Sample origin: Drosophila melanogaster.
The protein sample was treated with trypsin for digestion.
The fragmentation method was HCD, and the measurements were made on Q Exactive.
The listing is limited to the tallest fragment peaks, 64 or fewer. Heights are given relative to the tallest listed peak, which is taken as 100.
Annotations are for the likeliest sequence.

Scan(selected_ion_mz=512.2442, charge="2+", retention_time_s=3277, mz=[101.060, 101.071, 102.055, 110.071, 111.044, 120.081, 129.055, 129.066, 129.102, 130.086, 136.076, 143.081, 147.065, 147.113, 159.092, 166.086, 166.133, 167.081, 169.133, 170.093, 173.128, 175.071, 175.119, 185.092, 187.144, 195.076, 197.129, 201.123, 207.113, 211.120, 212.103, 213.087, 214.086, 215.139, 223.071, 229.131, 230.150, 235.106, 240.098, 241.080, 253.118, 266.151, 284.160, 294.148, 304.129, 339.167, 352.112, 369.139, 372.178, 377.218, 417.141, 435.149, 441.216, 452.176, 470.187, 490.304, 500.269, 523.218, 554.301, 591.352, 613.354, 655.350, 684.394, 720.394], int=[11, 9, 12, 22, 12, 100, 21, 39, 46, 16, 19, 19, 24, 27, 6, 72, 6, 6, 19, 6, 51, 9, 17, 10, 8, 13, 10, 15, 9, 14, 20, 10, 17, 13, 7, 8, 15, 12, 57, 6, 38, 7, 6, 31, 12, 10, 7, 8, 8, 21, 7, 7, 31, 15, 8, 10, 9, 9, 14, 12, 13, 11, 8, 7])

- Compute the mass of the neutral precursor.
  Computed: 1022.474 Da. Method: (m/z − 1.00728) × 2.

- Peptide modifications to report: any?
  Yes, report cyclisation to pyroglutamate on the N-terminus and oxidation on M7.

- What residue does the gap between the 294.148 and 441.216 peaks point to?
  The spacing comes out at 147.068. That corresponds to phenylalanine (F), residue mass 147.068.

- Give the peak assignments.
  m/z 147.113: y1
m/z 294.148: y2
m/z 441.216: y3
m/z 554.301: y4
m/z 655.350: y5
m/z 240.098: b2
m/z 369.139: b3
m/z 470.187: b4
m/z 129.102: y1-H2O
m/z 130.086: y1-NH3
m/z 230.150: y2-CH4SO
m/z 377.218: y3-CH4SO
m/z 490.304: y4-CH4SO
m/z 591.352: y5-CH4SO
m/z 720.394: y6-CH4SO
m/z 223.071: b2-NH3
m/z 352.112: b3-NH3
m/z 452.176: b4-H2O
m/z 212.103: a2
m/z 101.071: Q immonium
m/z 102.055: E immonium
m/z 120.081: F immonium

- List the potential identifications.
  [Gln->pyro-Glu]-QQETLFM[Oxidation]K (confidence 99%)